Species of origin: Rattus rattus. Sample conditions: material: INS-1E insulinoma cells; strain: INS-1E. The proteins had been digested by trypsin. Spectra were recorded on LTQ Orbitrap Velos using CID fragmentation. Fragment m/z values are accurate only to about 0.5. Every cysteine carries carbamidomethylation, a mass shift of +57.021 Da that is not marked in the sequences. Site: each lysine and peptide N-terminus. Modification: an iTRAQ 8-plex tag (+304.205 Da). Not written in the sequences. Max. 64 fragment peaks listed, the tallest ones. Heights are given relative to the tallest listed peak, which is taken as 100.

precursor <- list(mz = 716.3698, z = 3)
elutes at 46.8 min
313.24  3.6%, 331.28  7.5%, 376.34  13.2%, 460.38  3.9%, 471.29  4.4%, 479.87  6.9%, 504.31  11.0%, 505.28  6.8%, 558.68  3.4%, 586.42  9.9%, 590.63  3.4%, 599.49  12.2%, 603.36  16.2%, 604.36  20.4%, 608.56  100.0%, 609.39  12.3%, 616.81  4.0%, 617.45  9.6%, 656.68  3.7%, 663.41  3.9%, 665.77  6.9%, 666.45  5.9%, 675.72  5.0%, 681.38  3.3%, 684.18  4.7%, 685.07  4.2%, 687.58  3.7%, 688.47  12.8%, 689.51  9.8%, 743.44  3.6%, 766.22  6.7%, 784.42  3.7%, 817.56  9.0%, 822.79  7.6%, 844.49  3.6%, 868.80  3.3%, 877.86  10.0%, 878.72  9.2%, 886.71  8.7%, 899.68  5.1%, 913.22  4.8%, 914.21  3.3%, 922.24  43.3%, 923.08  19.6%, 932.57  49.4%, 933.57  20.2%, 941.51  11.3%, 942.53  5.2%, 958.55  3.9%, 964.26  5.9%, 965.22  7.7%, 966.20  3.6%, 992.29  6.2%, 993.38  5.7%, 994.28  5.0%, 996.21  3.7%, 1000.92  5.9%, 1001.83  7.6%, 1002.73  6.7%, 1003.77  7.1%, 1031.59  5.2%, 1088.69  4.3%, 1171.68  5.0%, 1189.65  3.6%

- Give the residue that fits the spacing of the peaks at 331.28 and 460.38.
  The gap amounts to 129.10; the matching residue is glutamate (E) at residue mass 129.04.

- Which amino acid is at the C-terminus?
  Arginine (R).

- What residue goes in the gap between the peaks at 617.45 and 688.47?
  Delta = 71.02; match: alanine (A) (residue mass 71.04).

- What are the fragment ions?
  331.28 [y2] | 460.38 [y3] | 958.55 [y9] | 479.87 [y9²⁺] | 608.56 [y12²⁺] | 665.77 [y13²⁺] | 886.71 [y17²⁺] | 376.34 [b1] | 504.31 [b2] | 617.45 [b3] | 688.47 [b4] | 817.56 [b5] | 932.57 [b6] | 1031.59 [b7] | 1088.69 [b8] | 1189.65 [b9] | 313.24 [y2-H2O] | 743.44 [y7-NH3] | 941.51 [y9-NH3] | 1171.68 [b9-H2O] | 586.42 [b9-H2O²⁺] | 599.49 [y12-H2O²⁺ or b3-H2O] | 933.57 [b6+i] | 942.53 [y9-NH3+i]

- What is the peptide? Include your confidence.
  AQLAEDVGTPTGGGEERR (0.99)

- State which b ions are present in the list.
  b1, b2, b3, b4, b5, b6, b7, b8 and b9.

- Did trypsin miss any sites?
  Missed after R17; count 1.

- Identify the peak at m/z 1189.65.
  The signal at m/z 1189.65 corresponds to b9, namely the first 9 residues (AQLAEDVGT), charge 1+.